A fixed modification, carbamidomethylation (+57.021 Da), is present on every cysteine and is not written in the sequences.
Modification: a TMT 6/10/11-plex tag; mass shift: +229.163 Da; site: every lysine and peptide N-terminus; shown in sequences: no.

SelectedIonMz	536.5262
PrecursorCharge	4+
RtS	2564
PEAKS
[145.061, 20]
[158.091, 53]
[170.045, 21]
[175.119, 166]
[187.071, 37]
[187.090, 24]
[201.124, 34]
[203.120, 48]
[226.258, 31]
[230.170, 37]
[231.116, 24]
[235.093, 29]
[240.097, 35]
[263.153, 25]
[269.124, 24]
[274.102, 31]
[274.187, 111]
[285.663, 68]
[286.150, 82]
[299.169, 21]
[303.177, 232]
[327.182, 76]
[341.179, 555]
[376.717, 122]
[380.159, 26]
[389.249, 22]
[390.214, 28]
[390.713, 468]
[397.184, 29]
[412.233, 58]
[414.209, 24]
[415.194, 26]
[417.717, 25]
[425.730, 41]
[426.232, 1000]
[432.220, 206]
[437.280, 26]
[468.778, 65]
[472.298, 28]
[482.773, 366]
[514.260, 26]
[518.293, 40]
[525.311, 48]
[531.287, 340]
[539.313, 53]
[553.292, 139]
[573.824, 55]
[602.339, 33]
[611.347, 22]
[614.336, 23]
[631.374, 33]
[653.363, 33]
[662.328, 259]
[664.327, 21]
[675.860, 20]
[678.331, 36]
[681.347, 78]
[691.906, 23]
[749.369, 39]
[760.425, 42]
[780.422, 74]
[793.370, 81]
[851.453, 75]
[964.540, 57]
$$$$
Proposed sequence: EGHQVALLSGEMMVEQR (confident, 99%)
Modifications: only the fixed ones
Matched intensity: 80%
Backbone bonds with an ion: 13 of 16
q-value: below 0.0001
Neutral mass: 2142.076 Da
Explained peaks: [(175.119, "y1 +R"), (303.177, "y2 +Q"), (432.220, "y3 +E"), (531.287, "y4 +V"), (662.328, "y5 +M"), (793.370, "y6 +M"), (397.184, "y6 2+"), (553.292, "b3 +EGH"), (681.347, "b4 +Q"), (341.179, "b4 2+"), (780.422, "b5 +V"), (390.713, "b5 2+"), (851.453, "b6 +A"), (426.232, "b6 2+"), (964.540, "b7 +L"), (482.773, "b7 2+"), (539.313, "b8 2+ +L"), (611.347, "b10 2+ +SG"), (675.860, "b11 2+ +E"), (158.091, "y1-NH3"), (286.150, "y2-NH3"), (414.209, "y3-H2O"), (415.194, "y3-NH3"), (514.260, "y4-NH3"), (664.327, "b4-NH3"), (417.717, "b6-NH3 2+"), (573.824, "b9-H2O 2+"), (602.339, "b10-H2O 2+"), (145.061, "int. SG"), (187.071, "int. GE"), (201.124, "int. LS"), (203.120, "int. MV-CO"), (231.116, "int. MV"), (274.102, "int. SGE"), (299.169, "int. QVA"), (230.170, "cleaved tag")]

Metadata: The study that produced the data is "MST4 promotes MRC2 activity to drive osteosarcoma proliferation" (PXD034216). The sample under study is from Homo sapiens. Protease used: trypsin. MS instrument: Orbitrap Fusion | fragmentation: HCD.